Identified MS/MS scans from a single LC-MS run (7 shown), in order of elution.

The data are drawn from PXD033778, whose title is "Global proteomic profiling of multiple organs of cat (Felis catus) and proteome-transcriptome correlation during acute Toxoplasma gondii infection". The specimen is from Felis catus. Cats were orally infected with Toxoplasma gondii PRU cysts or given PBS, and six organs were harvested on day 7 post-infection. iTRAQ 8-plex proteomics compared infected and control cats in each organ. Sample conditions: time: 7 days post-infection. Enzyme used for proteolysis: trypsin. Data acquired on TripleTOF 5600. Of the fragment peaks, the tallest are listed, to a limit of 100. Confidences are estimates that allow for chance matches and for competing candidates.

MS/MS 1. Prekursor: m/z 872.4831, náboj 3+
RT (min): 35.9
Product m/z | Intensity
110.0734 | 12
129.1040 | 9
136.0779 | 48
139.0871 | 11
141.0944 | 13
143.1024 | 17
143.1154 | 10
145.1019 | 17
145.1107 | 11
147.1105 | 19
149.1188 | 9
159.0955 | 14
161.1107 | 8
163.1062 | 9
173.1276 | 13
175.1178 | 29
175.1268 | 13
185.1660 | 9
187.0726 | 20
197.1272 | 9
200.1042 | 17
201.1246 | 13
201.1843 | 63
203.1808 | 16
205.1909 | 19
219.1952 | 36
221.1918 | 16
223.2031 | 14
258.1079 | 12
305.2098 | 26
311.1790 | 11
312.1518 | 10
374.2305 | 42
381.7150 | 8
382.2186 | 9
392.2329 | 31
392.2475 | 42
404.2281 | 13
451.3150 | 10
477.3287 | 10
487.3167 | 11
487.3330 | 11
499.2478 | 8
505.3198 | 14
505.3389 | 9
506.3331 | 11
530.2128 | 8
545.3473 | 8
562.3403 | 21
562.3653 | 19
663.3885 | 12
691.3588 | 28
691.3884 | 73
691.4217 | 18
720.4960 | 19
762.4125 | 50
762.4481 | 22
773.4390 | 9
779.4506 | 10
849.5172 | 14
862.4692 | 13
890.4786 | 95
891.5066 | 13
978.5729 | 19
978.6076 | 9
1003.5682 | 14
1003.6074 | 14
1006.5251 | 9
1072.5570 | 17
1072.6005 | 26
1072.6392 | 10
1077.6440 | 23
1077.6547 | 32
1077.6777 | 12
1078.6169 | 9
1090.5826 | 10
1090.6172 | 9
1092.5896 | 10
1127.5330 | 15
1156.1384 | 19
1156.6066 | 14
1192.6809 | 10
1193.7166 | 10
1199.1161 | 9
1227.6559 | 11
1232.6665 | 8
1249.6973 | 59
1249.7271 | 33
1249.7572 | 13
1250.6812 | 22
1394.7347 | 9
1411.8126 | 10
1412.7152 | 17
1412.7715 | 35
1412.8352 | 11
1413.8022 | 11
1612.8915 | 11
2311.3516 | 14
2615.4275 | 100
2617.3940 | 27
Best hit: (itraq8)-SLGEAQLSLYGDVEELK(itraq8)R (0.99)
Ion assignments:
136.08  imm Y
175.12  y1
258.11  internal GEA
305.21  tag ion
392.25  b1
477.33  a2
487.32  b2-H2O
505.32  b2
562.34  b3
691.39  b4
720.50  y3
762.41  b5
890.48  b6
978.57  y5
1003.57  b7
1072.60  b8-H2O
1077.65  y6
1090.62  b8
1192.68  y7
1232.67  y8-NH3
1249.70  y8
1394.73  y9-H2O
1412.77  y9
1612.89  y11
2615.43  prec

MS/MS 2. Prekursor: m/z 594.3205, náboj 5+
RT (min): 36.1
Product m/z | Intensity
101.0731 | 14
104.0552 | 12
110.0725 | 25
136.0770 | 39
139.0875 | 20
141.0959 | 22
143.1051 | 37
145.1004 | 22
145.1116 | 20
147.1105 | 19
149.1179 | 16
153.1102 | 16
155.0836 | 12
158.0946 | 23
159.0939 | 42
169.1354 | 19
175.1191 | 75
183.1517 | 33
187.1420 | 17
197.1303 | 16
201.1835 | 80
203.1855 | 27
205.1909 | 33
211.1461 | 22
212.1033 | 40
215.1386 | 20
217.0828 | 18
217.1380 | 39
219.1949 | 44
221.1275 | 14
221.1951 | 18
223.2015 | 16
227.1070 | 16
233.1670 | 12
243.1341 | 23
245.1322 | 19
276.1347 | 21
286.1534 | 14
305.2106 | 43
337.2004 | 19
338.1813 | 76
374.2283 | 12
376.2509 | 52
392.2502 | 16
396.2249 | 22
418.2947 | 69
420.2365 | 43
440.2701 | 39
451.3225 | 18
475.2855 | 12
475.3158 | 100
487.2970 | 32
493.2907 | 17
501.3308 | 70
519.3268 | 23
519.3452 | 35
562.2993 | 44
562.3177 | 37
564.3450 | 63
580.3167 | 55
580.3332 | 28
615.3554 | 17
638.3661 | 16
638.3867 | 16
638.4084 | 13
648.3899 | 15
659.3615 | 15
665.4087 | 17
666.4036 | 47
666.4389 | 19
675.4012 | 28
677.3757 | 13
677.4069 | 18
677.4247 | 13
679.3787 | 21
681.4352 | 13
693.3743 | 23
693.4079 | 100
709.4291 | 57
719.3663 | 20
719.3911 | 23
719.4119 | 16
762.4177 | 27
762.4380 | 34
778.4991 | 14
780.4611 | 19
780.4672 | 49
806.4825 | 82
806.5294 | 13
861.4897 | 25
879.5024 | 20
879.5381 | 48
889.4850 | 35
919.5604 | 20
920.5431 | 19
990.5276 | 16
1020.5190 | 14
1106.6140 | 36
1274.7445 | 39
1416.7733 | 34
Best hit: (itraq8)-STSIIIMLTDGDPNVGESRPEK(itraq8) (0.99)
Ion assignments:
104.06  imm M
305.21  tag ion
392.25  b1
451.32  y1
475.29  b2-H2O
493.29  b2
562.32  b3-H2O
580.32  b3
665.41  a4
675.40  b4-H2O
677.41  y3
693.41  b4
778.50  a5
806.48  b5
919.56  b6
920.54  y5
1106.61  y7
1416.77  y10

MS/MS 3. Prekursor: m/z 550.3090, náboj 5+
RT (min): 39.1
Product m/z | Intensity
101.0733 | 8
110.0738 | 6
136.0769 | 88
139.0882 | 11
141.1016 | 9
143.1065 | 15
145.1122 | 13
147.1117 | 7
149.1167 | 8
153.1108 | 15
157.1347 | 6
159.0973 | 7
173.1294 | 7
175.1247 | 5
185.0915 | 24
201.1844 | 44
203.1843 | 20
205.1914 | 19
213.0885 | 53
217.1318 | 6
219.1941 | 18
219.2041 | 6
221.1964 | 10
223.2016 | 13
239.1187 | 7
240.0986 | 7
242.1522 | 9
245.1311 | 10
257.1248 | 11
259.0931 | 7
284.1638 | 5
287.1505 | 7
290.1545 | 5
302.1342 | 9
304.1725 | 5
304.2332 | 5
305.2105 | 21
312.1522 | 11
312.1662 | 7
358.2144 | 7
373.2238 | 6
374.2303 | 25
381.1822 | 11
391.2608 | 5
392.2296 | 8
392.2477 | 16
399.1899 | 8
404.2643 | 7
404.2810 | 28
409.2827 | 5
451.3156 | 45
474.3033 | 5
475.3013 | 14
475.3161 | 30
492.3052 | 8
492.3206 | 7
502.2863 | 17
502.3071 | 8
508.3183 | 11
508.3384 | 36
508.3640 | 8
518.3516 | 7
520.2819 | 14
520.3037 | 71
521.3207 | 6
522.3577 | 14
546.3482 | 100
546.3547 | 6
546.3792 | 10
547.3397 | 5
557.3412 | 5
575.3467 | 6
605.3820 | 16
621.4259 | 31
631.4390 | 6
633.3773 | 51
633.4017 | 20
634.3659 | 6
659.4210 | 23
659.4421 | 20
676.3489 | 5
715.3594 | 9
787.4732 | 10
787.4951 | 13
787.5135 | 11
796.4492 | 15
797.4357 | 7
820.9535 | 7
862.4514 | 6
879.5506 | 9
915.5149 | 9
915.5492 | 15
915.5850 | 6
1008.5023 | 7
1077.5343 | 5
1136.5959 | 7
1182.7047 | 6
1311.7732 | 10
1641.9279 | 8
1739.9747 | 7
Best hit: (itraq8)-SQLYPDVSLEEFRPFLAK(itraq8) (0.99)
Ion assignments:
136.08  imm Y
302.13  internal DVS
305.21  tag ion
312.15  internal PDV
392.25  b1
451.32  y1
492.31  a2
502.29  b2-H2O
520.30  b2
522.36  y2
605.38  a3
633.38  b3
796.45  b4
820.95  y11++
879.55  y5
1311.77  y8
1739.97  y12

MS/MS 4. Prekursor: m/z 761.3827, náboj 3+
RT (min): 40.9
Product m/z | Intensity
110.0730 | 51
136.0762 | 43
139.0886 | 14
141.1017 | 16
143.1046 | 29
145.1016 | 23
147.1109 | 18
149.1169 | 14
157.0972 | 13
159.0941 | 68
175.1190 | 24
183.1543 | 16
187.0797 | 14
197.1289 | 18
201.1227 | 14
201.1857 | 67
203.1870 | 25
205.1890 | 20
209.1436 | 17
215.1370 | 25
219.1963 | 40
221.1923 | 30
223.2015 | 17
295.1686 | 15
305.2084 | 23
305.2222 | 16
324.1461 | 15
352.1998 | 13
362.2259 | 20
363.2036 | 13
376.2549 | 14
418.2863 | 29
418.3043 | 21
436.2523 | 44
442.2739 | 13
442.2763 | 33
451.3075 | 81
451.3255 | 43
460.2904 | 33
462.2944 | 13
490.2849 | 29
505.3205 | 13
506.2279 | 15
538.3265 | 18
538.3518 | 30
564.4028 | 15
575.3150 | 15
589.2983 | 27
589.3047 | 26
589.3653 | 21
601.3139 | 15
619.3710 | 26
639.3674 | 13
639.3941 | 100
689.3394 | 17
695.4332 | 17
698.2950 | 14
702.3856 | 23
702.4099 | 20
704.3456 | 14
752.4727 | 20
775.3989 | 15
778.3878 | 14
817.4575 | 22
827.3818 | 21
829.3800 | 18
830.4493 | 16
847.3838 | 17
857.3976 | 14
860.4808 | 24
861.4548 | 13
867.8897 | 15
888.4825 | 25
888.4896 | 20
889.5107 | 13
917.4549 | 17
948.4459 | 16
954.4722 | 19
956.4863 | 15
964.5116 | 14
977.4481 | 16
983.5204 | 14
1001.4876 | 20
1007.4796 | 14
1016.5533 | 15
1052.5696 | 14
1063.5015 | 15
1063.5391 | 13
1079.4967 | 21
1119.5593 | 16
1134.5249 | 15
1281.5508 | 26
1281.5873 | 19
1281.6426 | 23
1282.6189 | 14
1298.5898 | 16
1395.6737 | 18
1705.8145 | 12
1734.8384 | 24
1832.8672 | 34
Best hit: (itraq8)-HM(ox)LWISDDFLEDLTAR (0.99)
Ion assignments:
110.07  imm H
159.09  imm W
175.12  y1
442.27  b1
442.28  y4-H2O
460.29  y4
575.32  y5
589.30  b2
689.34  y12-NH3++
702.39  b3
704.35  y6
817.46  y7
860.48  a4
888.48  b4
964.51  y8
1281.59  y11

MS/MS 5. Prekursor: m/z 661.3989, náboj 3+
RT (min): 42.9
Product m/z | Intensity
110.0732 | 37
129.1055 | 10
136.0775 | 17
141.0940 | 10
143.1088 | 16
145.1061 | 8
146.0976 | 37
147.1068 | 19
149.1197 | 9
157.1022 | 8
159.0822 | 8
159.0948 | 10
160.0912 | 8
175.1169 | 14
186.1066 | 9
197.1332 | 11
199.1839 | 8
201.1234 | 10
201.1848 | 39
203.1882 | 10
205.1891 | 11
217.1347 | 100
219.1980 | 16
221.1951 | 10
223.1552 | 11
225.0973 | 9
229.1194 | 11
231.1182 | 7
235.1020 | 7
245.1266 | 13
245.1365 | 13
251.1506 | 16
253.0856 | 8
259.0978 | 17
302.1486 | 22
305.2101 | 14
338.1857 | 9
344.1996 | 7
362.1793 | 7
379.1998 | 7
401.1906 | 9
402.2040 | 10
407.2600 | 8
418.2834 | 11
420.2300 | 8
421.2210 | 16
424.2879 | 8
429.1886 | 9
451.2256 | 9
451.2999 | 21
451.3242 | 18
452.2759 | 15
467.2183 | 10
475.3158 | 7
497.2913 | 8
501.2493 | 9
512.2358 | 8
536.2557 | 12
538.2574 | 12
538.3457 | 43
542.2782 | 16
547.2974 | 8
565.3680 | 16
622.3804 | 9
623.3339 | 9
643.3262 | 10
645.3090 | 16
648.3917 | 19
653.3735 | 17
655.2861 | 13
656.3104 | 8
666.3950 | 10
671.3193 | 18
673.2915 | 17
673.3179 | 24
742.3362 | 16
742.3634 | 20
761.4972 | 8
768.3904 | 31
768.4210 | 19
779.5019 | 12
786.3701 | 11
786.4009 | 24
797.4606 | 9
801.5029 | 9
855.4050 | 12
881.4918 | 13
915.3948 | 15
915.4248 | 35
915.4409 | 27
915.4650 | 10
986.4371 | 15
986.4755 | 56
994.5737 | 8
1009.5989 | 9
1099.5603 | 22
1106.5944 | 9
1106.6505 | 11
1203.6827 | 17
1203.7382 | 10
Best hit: (itraq8)-FLTLPPVLHLQLMR (0.90)
Ion assignments:
110.07  imm H
175.12  y1
305.21  tag ion
424.29  a1
452.28  b1
547.30  y4
565.37  b2
648.39  b3-H2O
761.50  b4-H2O
779.50  b4
797.46  y6
1009.60  y8
1106.65  y9
1203.68  y10

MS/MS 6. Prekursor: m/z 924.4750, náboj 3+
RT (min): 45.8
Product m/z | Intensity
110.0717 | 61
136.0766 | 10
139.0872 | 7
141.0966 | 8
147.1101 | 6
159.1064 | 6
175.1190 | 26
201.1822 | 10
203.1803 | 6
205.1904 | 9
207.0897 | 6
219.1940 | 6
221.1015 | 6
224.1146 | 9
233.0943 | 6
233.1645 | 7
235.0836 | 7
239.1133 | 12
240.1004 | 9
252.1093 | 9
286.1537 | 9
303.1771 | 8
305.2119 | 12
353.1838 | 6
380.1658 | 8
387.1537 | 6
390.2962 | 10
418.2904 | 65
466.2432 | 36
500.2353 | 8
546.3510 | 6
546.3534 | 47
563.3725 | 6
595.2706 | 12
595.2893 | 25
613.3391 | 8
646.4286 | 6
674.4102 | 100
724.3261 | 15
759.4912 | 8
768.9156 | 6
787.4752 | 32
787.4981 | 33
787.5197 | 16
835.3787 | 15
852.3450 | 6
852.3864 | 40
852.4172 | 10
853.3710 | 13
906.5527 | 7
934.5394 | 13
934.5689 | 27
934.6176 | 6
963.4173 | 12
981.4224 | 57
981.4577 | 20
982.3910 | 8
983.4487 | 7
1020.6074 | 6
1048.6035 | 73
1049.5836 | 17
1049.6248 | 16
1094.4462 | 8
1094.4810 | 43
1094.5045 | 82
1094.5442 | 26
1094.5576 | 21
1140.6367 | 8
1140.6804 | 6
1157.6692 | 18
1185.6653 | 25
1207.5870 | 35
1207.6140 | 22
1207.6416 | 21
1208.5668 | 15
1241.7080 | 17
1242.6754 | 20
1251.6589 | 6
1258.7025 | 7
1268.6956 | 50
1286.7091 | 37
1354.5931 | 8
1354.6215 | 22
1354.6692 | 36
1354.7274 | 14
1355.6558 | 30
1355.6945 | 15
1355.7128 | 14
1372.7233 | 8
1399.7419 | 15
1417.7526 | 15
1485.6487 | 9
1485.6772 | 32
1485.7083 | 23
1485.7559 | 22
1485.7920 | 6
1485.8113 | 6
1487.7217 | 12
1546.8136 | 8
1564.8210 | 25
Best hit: (itraq8)-LQQLFNHTMFILEQEEYQR (0.99)
Ion assignments:
110.07  imm H
136.08  imm Y
175.12  y1
221.10  internal HT-H2O
224.11  internal NH-CO
233.09  internal TM
239.11  internal HT
252.11  internal NH
286.15  y2-NH3
303.18  y2
305.21  tag ion
380.17  internal TMF
390.30  a1
418.29  b1
466.24  y3
500.24  internal LEQE
546.35  b2
595.29  y4
646.43  a3
674.41  b3
724.33  y5
787.50  b4
852.39  y6
934.57  b5
963.42  y7-H2O
981.42  y7
1020.61  a6
1048.60  b6
1094.50  y8
1157.67  a7
1185.67  b7
1207.59  y9
1268.70  b8-H2O
1286.71  b8
1354.67  y10
1399.74  b9-H2O
1417.75  b9
1485.71  y11
1546.81  b10-H2O
1564.82  b10

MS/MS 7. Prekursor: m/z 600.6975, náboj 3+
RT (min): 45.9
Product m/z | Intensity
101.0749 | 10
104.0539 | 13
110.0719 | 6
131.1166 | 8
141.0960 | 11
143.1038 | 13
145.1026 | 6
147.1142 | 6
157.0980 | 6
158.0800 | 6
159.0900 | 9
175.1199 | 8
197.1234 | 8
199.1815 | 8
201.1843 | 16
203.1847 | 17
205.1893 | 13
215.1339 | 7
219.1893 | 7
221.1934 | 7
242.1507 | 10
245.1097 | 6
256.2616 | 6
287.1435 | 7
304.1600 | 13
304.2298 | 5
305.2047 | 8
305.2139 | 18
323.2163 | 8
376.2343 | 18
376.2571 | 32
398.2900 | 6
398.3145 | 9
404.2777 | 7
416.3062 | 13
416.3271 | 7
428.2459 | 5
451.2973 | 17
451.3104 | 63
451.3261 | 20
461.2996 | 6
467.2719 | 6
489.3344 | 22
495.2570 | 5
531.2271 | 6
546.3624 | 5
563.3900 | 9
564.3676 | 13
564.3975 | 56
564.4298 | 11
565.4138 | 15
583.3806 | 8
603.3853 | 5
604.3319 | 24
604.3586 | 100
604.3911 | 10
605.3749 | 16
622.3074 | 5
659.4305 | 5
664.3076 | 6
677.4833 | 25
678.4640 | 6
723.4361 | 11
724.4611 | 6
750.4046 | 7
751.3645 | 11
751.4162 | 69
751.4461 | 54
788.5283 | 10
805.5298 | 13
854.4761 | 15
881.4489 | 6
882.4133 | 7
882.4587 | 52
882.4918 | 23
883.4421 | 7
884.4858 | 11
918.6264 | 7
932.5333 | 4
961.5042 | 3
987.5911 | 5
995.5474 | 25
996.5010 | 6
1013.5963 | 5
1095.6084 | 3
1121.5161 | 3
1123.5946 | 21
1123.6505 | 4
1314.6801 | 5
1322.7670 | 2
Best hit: (itraq8)-ALDFMLQIIK(itraq8) (0.99)
Ion assignments:
104.05  imm M
376.26  b1
451.30  y5-NH3++
451.31  y1
489.33  b2
564.40  y2
604.36  b3
677.48  y3
751.42  b4
788.53  y4-NH3
805.53  y4
882.46  b5
918.63  y5
995.55  b6
1095.61  a7
1123.59  b7